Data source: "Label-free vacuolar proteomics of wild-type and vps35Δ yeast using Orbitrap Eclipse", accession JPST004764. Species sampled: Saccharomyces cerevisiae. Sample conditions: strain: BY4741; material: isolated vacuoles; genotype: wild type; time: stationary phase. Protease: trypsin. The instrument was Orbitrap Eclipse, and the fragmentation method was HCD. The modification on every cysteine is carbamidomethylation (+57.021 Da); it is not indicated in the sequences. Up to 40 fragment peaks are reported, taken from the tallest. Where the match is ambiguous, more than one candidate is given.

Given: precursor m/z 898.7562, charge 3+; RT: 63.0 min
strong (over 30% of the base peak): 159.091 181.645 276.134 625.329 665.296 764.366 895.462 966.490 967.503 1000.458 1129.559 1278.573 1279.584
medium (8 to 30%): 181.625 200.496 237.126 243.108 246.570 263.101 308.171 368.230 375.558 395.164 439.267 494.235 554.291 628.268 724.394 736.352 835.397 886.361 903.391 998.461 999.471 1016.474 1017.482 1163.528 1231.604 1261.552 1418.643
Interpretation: FQIGDNNNLFDWTYAGNVADAHVL
Certainty: very high
Modified residues: none
Formula: C122H172N32O38
Calculated monoisotopic mass: 2693.2510 Da
Explained intensity: 62%
Cleavages seen: 13 of 23
Organism: Saccharomyces cerevisiae
Precursor neutral mass: 2693.247 Da
Residues whose order the peaks leave open: F1-Q2, I3-N8, W12-T13, G16-N17, H22-L24
Peak annotations: immonium W 159.09; int. AGN 243.11; int. FD 263.10; b2 276.13; int. AHV 308.17; y3 368.23; int. ADAH 395.16; y4 439.27; y5 554.29; y6 625.33; y7 724.39; b8-17 886.36; y9 895.46; b8 903.39; y10 966.49; b9-18 998.46; b9 1016.47; b9 13C 1017.48; y11 1129.56; b10 1163.53; b11-17 1261.55; b11 1278.57; b11 13C 1279.58